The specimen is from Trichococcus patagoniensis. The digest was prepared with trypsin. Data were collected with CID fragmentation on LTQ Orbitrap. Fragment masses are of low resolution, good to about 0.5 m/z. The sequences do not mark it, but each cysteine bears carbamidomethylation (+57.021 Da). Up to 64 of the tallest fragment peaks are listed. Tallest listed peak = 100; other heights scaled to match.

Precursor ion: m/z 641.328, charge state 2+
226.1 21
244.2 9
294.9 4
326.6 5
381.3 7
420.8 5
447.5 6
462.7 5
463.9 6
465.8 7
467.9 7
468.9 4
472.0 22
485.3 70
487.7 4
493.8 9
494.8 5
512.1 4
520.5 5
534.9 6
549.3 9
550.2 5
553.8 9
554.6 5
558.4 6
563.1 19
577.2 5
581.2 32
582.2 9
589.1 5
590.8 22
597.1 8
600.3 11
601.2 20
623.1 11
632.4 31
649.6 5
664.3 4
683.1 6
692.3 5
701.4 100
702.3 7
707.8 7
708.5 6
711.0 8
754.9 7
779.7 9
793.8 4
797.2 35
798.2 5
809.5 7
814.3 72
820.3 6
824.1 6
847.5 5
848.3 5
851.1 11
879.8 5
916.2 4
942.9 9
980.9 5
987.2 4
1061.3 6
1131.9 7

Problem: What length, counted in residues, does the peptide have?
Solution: The peptide has 10 residues.

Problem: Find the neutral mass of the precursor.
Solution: 1280.641 Da, calculated as (m/z − 1.00728) × 2.

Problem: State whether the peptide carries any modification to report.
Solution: Yes. To be listed: cyclisation to pyroglutamate on the N-terminus.

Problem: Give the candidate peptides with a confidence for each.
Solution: [Gln->pyro-Glu]-QIDKLTDFYR [firm]

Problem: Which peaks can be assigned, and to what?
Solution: 472.0 [y7++]; 485.3 [y3]; 581.2 [b5]; 582.2 [b5 isotope]; 600.3 [y4]; 632.4 [p-H2O++]; 664.3 [b6-H2O]; 701.4 [y5]; 702.3 [y5 isotope]; 797.2 [b7]; 798.2 [b7 isotope]; 814.3 [y6]

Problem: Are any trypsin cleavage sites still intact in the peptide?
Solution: No cut occurred after K4, so the count is 1.

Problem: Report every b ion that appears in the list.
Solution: b5 and b7.

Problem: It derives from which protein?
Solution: DNA polymerase I (polA, A0A2T5IQV1), residues 271 to 280.

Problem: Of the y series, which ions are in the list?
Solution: y3, y4, y5, y6 and y7.